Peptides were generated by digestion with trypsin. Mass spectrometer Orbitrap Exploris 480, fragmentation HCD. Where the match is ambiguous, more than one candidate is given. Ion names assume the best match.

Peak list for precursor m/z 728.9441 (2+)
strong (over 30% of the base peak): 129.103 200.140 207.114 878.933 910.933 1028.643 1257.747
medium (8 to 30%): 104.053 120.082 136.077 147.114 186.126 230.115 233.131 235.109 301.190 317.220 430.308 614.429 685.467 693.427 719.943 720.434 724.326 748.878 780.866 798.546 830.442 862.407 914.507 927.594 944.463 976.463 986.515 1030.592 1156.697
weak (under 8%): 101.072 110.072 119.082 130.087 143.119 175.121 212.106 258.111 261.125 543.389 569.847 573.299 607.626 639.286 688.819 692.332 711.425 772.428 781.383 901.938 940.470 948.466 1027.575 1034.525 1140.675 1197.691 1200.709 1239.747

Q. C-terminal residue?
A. That is lysine (K).

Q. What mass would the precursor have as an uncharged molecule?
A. Computed: 1455.874 Da. Method: (m/z − 1.00728) × 2.

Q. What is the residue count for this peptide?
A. A total of 14 residues.

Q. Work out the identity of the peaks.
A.
147.11	y1+ +K
317.22	y3+ +GI
430.31	y4+ +L
543.39	y5+ +I
614.43	y6+ +A
685.47	y7+ +A
798.55	y8+ +I
927.59	y9+ +E
1028.64	y10+ +T
1156.70	y11+ +Q
1257.75	y12+ +T
693.43	y13++ +K
200.14	b2+ +AK
301.19	b3+ +T
772.43	b7+
914.51	b9+ +AA
1027.58	b10+ +I
1140.68	b11+ +L
1197.69	b12+ +G
129.10	y1-H2O+
130.09	y1-NH3+
569.85	y11-H2O++
1239.75	y12-H2O+
719.94	precursor-H2O++
720.43	precursor-NH3++
101.07	immonium Q

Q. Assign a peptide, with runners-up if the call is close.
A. AKTQTEIAAILGIK (99%)